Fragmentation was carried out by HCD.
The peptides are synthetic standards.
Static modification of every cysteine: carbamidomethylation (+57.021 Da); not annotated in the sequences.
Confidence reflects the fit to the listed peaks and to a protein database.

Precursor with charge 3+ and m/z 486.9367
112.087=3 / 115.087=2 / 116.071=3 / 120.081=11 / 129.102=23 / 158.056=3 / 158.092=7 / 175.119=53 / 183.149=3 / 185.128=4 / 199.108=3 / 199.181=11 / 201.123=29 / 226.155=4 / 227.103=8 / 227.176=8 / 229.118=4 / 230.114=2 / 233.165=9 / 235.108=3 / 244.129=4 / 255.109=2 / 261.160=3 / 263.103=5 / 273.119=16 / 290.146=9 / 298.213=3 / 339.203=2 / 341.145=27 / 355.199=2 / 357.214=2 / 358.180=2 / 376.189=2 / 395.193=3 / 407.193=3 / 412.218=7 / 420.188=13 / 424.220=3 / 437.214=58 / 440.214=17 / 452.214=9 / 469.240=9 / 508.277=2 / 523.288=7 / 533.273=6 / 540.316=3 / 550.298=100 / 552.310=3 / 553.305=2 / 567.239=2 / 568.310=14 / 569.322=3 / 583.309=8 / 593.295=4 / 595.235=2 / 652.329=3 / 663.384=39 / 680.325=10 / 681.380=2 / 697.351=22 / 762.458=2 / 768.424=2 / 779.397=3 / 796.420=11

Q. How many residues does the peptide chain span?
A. Residue count: 12.

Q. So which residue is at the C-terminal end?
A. Arginine (R)

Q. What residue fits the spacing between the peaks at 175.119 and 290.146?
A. It works out to 115.027, which fits aspartate (D) (residue mass 115.027).

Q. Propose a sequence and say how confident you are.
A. DIKPENVLLFDR
Chance of being right: 99%

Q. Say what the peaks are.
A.
mz,ion
550.298,y4
437.214,y3
175.119,y1
663.384,y5
201.123,a2
341.145,int(PEN)
697.351,b6
440.214,int(PENV)
273.119,y2-NH3
420.188,y3-NH3
199.181,int(LL-CO)
120.081,immonium F
796.420,b7
680.325,b6-NH3
290.146,y2
469.240,int(KPEN)
233.165,int(LF-CO)
227.176,int(LL)
227.103,int(PE)
583.309,b5
158.092,y1-NH3
533.273,y4-NH3
263.103,int(FD)
229.118,b2
226.155,int(KP)
779.397,b7-NH3
261.160,int(LF)
199.108,int(PE-CO)
112.087,immonium R-NH3
235.108,int(FD-CO)
762.458,y6
357.214,b3
355.199,int(KPE)
376.189,int(LFD)
339.203,b3-H2O
768.424,a7

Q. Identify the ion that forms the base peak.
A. The signal at m/z 550.298 corresponds to y4, namely the last 4 residues (LFDR), charge 1+.

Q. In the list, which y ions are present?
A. y1, y2, y3, y4, y5 and y6.